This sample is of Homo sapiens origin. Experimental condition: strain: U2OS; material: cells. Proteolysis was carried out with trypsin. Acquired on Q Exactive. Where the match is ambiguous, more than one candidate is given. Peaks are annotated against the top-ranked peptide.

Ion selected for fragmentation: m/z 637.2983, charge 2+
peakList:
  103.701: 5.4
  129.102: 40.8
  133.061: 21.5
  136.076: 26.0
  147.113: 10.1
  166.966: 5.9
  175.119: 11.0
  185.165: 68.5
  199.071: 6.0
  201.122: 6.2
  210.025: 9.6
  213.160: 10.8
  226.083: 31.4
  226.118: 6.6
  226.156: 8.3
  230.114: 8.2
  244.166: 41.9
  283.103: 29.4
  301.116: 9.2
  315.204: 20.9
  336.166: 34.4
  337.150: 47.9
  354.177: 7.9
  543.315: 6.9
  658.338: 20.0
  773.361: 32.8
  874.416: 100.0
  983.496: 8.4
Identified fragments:
y1 +K: 147.11
y2 +P: 244.17
y3 +A: 315.20
y5 +LD: 543.32
y6 +D: 658.34
y7 +D: 773.36
y8 +T: 874.42
b3 +ENG: 301.12
y1-18: 129.10
y2-18: 226.16
b2-18: 226.08
b3-18: 283.10
int(VT): 201.12
Call: ENGVTDDLDAPK - 0.99
Modified residues: none; Chemical formula: C52H84N14O23; Theoretical neutral mass: 1272.5834 Da; Cleavages seen: 8 of 11; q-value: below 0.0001; Protein: ATP-dependent RNA helicase DDX50 (DDX50, Q9BQ39); Protein positions: 49-60; Organism: Homo sapiens; Order not shown by the fragments: E1-G3, L8-D9